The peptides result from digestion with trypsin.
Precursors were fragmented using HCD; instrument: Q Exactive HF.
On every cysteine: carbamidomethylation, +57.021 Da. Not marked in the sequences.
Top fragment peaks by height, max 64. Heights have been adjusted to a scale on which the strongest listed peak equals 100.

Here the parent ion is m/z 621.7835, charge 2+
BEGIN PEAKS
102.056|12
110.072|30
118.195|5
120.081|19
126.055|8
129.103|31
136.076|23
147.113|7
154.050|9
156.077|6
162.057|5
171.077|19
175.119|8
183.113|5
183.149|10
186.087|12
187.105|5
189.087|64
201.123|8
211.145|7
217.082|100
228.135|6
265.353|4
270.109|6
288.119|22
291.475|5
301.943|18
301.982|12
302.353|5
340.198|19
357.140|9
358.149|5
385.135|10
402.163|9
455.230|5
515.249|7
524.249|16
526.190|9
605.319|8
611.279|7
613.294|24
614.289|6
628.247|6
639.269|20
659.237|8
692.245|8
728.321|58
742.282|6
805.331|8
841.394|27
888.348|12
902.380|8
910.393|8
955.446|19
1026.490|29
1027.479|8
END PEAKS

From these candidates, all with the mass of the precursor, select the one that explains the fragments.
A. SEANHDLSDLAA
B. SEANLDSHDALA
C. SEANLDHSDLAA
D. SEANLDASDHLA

SEANLDASDHLA, labeled D.

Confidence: 99%
Peak labels: {"immonium E": 102.056, "immonium H": 110.072, "int. AN": 186.087, "a2": 189.087, "b2": 217.082, "int. NL": 228.135, "b3-H2O": 270.109, "b3": 288.119, "y3": 340.198, "b4-NH3": 385.135, "b4": 402.163, "y4": 455.230, "b5": 515.249, "y5-H2O": 524.249, "y6": 613.294, "y7": 728.321, "y8": 841.394, "y9": 955.446, "y10": 1026.490}